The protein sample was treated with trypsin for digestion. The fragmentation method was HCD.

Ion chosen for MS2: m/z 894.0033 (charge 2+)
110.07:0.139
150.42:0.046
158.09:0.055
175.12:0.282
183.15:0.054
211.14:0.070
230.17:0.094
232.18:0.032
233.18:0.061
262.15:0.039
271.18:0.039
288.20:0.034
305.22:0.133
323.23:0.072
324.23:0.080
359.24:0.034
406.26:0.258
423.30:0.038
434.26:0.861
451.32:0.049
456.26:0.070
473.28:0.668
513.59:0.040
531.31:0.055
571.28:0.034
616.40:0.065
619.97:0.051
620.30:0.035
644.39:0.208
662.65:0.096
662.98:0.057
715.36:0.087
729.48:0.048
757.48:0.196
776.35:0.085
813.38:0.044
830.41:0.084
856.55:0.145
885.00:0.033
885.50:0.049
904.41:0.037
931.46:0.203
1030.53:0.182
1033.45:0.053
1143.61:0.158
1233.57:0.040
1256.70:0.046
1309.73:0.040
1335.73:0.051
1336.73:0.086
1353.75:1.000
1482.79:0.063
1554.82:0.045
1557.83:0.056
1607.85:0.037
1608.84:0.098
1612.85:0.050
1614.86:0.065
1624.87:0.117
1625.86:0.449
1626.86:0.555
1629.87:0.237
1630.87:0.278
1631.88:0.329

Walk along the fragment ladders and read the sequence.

The precursor is at m/z 894.0033, its charge is 2+, and its neutral mass is 1785.992 Da.

The y ladder begins at 19.018 (water plus a proton) and is read from the C-terminus:
y1 175.12: +156.10 = R
y2 288.20: +113.08 = L/I
y3 359.24: +71.04 = A
y4 473.28: +114.04 = N
y ion 830.41: +357.13 = a gap (residues unknown)
y ion 931.46: +101.05 = T
y ion 1030.53: +99.07 = V
y ion 1143.61: +113.08 = L/I
y ion 1256.70: +113.09 = L/I
y ion 1353.75: +97.05 = P
From the end of the y ladder to the whole peptide (MH+): 433.25 = E with the terminal +304.21

b ions read from the N-terminal end; the starting point is a proton (1.007):
b1 434.26: +433.25 = E with the terminal +304.21
b2 531.31: +97.05 = P
b3 644.39: +113.08 = L/I
b4 757.48: +113.09 = L/I
b5 856.55: +99.07 = V

From these steps alone: [TMTpro]-EPLLVT<gap 357.13>NALR. Leu and Ile weigh the same, so both are written L.

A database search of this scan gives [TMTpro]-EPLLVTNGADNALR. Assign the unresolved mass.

Gap 357.13 -> NGAD (357.128)
The peptide's calculated mass is 1785.991 Da.

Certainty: very high, 99%
Fragment matches:
175.12  y1
288.20  y2
359.24  y3
473.28  y4
830.41  y8
931.46  y9
1030.53  y10
1143.61  y11
1256.70  y12
1353.75  y13
434.26  b1
531.31  b2
644.39  b3
757.48  b4
856.55  b5
158.09  y1-17
271.18  y2-17
456.26  y4-17
571.28  y5-17
813.38  y8-17
1335.73  y13-18
1336.73  y13-17
1482.79  b12-17
406.26  a1
616.40  a3
729.48  a4
885.00  precursor-18^2
885.50  precursor-17^2
183.15  int. PL-28
211.14  int. PL
324.23  int. PLL
423.30  int. PLLV
305.22  whole tag